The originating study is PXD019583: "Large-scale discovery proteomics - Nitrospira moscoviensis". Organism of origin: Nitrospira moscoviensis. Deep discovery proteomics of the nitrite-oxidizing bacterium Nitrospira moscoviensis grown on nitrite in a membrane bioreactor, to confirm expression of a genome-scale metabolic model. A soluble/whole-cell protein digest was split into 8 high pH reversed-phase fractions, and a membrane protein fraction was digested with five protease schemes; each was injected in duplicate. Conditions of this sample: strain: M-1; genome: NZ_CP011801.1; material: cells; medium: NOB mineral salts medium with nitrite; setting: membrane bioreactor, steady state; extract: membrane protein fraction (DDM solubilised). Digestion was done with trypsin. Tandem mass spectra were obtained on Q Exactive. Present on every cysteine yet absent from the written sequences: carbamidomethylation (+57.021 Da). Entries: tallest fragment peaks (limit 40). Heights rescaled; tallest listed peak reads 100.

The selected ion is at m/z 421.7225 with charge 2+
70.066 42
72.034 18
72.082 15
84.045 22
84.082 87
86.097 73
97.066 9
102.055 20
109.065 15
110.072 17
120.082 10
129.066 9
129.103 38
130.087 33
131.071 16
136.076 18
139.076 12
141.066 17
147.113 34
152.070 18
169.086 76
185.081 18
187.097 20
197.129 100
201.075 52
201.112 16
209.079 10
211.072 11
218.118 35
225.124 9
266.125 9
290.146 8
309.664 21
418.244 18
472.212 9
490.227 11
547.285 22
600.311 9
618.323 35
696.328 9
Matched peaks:
147.113	y1 +K
418.244	y3 +RD
547.285	y4 +E
618.323	y5 +A
309.664	y5++
225.124	b2 +(pyro)-QL
696.328	b6
129.103	y1-H2O
130.087	y1-NH3
600.311	y5-H2O
84.045	a1
197.129	a2
472.212	internal AERD
84.082	imm. K-NH3
86.097	imm. L/I
102.055	imm. E
Top hit: (pyro)-QLAERDK, secure
Modifications: cyclisation to pyroglutamate on the N-terminus | Elemental formula: C35H59N11O13 | Calculated mass: 841.4294 Da | Precursor error: +1.3 ppm | Explained intensity: 53% | Backbone bonds with an ion: 4 of 6 | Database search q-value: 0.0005 | Order not shown by the fragments: Q1-L2, R5-D6